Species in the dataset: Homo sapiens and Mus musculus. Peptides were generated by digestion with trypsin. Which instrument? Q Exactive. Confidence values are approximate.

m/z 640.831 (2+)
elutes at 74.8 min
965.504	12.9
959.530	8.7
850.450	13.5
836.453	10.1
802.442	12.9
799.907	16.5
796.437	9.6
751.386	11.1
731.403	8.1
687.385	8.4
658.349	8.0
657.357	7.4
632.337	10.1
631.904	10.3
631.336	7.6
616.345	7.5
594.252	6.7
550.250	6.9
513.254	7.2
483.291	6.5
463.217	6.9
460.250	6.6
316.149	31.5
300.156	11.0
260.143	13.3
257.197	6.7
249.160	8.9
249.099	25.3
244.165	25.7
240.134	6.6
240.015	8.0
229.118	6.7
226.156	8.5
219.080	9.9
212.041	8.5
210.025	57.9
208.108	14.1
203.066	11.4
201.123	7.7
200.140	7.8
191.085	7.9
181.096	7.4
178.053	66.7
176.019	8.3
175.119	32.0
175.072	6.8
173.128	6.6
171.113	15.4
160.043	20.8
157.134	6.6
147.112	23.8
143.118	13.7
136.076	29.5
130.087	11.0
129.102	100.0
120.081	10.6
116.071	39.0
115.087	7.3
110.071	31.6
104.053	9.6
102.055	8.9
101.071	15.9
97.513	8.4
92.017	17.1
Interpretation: SDLYAVEMKKP (confidence 0.99)
Modifications: none
Theoretical neutral mass: 1279.6482 Da
Intensity explained: 25%
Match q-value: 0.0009
From protein: Omega-amidase NIT2 (NIT2, Q9NQR4)
Measured neutral mass: 1279.647 Da
Explained peaks: y(1) = 116.071 | y(2) = 244.165 | y(5) = 632.337 | y(6) = 731.403 | y(7) = 802.442 | y(8) = 965.504 | b(2) = 203.066 | b(3) = 316.149 | b(5) = 550.250 | y(2)-H2O = 226.156 | a(2) = 175.072 | int(AVE) = 300.156 | int(DLYA) = 463.217 | imm E = 102.055 | imm M = 104.053 | imm Y = 136.076